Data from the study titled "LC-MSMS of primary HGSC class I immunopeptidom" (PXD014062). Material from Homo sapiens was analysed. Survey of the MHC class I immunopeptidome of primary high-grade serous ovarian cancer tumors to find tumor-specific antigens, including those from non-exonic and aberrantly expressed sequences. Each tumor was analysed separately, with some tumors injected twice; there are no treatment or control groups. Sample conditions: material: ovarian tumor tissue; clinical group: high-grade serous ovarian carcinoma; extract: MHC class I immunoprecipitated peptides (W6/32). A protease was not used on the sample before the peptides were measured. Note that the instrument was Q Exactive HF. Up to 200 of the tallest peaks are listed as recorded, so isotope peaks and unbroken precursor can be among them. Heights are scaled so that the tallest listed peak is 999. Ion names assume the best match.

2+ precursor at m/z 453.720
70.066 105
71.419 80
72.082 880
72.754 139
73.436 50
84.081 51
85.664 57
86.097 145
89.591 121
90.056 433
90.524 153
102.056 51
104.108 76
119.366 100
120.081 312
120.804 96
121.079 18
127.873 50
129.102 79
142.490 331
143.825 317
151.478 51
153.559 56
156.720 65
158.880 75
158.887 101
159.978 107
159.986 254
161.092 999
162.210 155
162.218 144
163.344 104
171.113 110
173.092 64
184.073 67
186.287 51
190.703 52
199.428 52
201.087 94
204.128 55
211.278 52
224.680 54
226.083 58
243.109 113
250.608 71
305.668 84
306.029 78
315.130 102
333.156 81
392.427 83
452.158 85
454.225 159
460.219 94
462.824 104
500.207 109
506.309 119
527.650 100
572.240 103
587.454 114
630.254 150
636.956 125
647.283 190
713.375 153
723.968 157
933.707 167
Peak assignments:
90.056  y1
161.092  y2
201.087  b2
315.130  b3
500.207  b5
647.283  b6
630.254  b6-NH3
173.092  a2
333.156  QGF internal
72.082  immonium V
102.056  immonium E
120.081  immonium F
Interpretation: AENQGFVAA
Conf.: 99%
Molecular formula: C39H59N11O14
Theoretical neutral mass: 905.4243 Da
Cleavages seen: 6 of 8
From protein: AP-5 complex subunit beta-1 (AP5B1, Q2VPB7)
Measured neutral mass: 905.425 Da
Stretches of unproven order: A1-E2, Q4-G5